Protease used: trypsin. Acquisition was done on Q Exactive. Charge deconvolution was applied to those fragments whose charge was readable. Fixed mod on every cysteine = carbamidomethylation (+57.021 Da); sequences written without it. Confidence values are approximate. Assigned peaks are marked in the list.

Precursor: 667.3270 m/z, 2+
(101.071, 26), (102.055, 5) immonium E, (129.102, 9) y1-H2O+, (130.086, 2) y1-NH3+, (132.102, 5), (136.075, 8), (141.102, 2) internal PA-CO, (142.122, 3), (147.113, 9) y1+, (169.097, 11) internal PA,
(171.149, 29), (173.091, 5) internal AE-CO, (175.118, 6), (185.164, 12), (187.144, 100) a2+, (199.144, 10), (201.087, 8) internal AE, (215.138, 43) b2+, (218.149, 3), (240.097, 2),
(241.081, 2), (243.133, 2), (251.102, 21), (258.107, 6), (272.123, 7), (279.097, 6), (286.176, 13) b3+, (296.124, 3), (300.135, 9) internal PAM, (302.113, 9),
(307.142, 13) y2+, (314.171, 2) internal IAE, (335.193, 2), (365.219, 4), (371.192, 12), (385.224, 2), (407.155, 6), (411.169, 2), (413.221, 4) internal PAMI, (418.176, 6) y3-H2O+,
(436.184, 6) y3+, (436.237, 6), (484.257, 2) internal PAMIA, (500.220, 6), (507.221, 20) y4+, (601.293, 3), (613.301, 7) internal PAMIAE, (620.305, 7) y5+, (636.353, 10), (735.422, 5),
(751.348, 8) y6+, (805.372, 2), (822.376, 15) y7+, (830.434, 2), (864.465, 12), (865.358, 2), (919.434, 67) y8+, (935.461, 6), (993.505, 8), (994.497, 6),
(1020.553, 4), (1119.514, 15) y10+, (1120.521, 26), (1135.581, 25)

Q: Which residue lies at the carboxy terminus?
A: It is lysine (K).

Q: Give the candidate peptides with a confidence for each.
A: TIAEPAMIAECK 0.99

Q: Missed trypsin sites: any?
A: No missed cleavages.

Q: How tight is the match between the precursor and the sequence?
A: We calculate m/z 667.3282, so the error is -1.7 ppm.

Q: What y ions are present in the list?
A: y1, y2, y3, y4, y5, y6, y7, y8 and y10.

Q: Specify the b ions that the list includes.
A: b2 and b3.